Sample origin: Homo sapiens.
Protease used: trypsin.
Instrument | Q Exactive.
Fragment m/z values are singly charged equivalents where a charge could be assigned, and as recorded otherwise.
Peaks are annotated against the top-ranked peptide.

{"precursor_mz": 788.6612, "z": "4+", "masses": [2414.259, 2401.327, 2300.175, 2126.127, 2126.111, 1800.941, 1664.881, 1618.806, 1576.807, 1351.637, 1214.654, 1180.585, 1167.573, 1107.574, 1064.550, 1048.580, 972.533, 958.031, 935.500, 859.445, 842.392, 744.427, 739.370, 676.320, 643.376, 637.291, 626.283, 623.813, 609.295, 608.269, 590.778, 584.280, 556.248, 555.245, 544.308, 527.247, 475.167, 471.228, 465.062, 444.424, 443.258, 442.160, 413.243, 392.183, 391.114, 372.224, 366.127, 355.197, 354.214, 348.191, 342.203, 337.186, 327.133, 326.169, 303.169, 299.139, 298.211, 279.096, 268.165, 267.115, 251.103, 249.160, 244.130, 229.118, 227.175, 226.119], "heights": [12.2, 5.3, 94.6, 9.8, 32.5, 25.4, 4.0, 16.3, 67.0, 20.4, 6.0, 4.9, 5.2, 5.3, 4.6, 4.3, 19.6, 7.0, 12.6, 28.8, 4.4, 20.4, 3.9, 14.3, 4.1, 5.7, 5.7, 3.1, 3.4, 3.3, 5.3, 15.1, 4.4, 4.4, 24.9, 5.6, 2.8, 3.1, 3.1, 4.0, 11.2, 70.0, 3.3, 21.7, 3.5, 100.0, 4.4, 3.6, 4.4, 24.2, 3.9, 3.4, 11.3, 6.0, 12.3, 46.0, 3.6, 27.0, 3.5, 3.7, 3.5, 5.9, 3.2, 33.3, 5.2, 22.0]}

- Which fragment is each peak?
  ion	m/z
y3+ +PQK	372.22
y4+ +A	443.26
y5+ +T	544.31
y6+ +V	643.38
y7+ +T	744.43
y8+ +D	859.45
y9+ +L	972.53
y11+ +EL	1214.65
y16+	1800.94
y19+ +PDI	2126.11
y21+ +SS	2300.18
y25+++	935.50
b3+ +ALY	348.19
b5+ +YD	626.28
b6+ +L	739.37
y3-H2O+	354.21
y3-NH3+	355.20
b5-H2O+	608.27
int. PQ	226.12
int. LI	227.18
int. DL	229.12
int. YD-CO	251.10
int. YD	279.10
int. YY-CO	299.14
int. PDI	326.17
int. YY	327.13
int. DLI	342.20
int. YDL	392.18
int. YYD	442.16
int. LYYD	555.25

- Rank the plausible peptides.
  ALYYDLISSPDIHGTYKELLDTVTAPQK
Probability correct: 0.99